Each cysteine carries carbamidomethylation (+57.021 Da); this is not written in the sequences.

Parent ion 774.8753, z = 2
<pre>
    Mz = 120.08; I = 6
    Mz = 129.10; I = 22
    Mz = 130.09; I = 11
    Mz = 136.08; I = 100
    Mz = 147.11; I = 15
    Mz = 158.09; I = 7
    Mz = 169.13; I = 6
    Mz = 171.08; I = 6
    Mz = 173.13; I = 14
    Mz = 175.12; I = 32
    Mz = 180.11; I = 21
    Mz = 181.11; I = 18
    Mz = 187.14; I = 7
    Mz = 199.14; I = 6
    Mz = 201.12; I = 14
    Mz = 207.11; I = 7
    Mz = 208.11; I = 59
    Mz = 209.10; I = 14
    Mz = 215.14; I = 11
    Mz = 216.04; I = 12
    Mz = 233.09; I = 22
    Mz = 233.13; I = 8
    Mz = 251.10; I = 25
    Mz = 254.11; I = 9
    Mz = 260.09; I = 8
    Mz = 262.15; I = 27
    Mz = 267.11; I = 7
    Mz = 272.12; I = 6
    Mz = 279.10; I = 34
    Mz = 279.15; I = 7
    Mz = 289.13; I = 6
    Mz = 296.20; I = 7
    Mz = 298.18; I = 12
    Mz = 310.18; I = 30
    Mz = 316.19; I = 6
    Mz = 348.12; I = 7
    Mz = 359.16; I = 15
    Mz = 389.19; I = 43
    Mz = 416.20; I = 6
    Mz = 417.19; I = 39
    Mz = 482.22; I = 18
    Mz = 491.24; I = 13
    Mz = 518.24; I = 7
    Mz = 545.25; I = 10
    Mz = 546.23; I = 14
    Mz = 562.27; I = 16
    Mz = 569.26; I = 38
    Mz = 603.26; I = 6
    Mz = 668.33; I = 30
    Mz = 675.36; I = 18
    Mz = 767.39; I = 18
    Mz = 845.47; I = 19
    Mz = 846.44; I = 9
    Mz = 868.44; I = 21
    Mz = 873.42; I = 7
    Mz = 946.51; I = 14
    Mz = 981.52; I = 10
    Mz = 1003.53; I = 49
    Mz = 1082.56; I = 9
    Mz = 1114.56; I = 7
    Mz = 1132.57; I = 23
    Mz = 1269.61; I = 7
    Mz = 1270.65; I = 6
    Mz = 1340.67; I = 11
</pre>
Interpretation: YDSTTLTVVSGDYK
Assignment confidence: 99%
PTMs: none; Formula: C68H105N15O26; Calculated monoisotopic mass: 1547.7355 Da; Precursor mass error: +0.3 ppm; Matched intensity: 40%; Backbone bonds with an ion: 10 of 13; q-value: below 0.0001; Species: Proteus mirabilis; Observed mass: 1547.736 Da
Annotation:
y1	147.11
y2	310.18
y4	482.22
y5	569.26
y6	668.33
y7	767.39
y8	868.44
y9	981.52
y10	1082.56
y12	1270.65
b2	279.10
y1-H2O	129.10
y1-NH3	130.09
b3-H2O	348.12
a2	251.10
SGD internal	260.09
TTL-H2O internal	298.18
TTL internal	316.19
VSGD internal	359.16
Imm-Y	136.08

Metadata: Species in the dataset: Candida albicans and Proteus mirabilis HI4320. Experimental condition: strain: HI4320; medium: KBM cell culture medium; treatment: none (unconditioned medium); time: 5 h. Proteins were subjected to digestion with trypsin. Tandem mass spectra were obtained on Q Exactive HF.